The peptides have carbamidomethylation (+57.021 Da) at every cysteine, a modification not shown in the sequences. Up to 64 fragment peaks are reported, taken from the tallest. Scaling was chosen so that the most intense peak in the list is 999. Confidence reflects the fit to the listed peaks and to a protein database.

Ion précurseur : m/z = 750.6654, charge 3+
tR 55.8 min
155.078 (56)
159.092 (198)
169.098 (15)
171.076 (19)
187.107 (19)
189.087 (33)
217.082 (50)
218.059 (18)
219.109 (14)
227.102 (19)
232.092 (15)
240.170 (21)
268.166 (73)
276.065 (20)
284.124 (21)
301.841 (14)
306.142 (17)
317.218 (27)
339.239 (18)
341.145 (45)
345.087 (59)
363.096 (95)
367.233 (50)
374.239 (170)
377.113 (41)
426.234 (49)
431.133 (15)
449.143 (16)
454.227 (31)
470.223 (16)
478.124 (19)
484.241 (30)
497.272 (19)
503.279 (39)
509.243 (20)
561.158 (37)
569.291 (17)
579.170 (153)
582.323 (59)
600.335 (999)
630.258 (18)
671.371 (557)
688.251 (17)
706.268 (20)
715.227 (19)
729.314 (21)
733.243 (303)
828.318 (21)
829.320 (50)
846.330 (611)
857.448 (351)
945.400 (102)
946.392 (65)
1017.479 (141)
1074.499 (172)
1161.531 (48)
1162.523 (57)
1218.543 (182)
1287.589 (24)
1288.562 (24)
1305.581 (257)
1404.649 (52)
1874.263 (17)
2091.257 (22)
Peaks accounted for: y3 +GIK = 317.218, y4 +G = 374.239, y5 +E = 503.279, y6 +P = 600.335, y7 +A = 671.371, y8 +W = 857.448, y9 +C = 1017.479, y9^2 = 509.243, y10 +G = 1074.499, y11 +S = 1161.531, y12 +G = 1218.543, y13 +S = 1305.581, y14 +V = 1404.649, b2 +TD = 217.082, b3 +C = 377.113, b5 +SD = 579.170, b7 +PG = 733.243, b8 +I = 846.330, b9 +V = 945.400, y6-H2O = 582.323, y13-H2O = 1287.589, y13-NH3 = 1288.562, b5-H2O = 561.158, b7-H2O = 715.227, b8-H2O = 828.318, a2 = 189.087, AP internal = 169.098, VS internal = 187.107, GC internal = 218.059, PE internal = 227.102, SGS internal = 232.092, PGI internal = 268.166, DC internal = 276.065, PEG internal = 284.124, PEGG internal = 341.145, DCS-H2O internal = 345.087, DCS internal = 363.096, PGIV internal = 367.233, PEGGI internal = 454.227, DCSD internal = 478.124, W immonium = 159.092
Putative peptide: TDCSDPGIVSGSGCWAPEGGIK - 99%
Chemical formula: C93H144N26O35S2
Calculated monoisotopic mass: 2248.9729 Da
Backbone bonds with an ion: 16 of 21
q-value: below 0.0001
Protein: Uncharacterized protein (SMACR_03622, A0A8S9A2C8)
Protein positions: 114-135
Residues the ladder does not order: T1-D2, S4-D5, P6-G7, G20-K22

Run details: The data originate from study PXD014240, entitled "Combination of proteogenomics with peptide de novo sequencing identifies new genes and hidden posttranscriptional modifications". Species: Sordaria macrospora. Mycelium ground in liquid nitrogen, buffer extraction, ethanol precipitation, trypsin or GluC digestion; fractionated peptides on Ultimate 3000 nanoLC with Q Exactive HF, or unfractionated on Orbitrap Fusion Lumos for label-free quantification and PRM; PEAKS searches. Conditions of this sample: strain: R19027 (wild type); genotype: wild type; genome: PRJNA391581; material: mycelium; time: 7 days; medium: BMM liquid medium; method: trypsin digestion, pH 8. enzyme=trypsin.